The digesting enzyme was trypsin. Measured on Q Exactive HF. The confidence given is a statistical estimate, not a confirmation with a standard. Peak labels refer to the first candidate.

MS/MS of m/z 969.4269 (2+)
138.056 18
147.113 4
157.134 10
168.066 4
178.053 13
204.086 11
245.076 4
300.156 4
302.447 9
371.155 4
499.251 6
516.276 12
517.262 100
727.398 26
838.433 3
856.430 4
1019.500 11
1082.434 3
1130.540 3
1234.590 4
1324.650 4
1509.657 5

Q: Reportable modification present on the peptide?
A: Yes, this peptide carries carbamidomethylation on C6 and deamidation on Q16.

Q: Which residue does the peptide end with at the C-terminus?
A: K, lysine.

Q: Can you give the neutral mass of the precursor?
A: Result 1936.839 Da; calc: (m/z − 1.00728) × 2.

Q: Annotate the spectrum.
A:
mz,ion
147.113,y1 +K
517.262,y5
727.398,y7 +PI
856.430,y8 +E
1019.500,y9 +Y
1234.590,y11 +SQ
1509.657,y13 +DC[Carbamidomethyl]
300.156,b3 +AID
499.251,y5-18
838.433,y8-18
1130.540,y10-17
157.134,a2
245.076,internal DE
371.155,internal PGSQ[Deamidated]

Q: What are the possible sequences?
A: AIDEDC[Carbamidomethyl]SQYEPIPGSQ[Deamidated]K
Probability: 0.95

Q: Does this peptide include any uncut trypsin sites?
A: Missed cleavages: none.

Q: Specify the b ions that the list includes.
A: b3.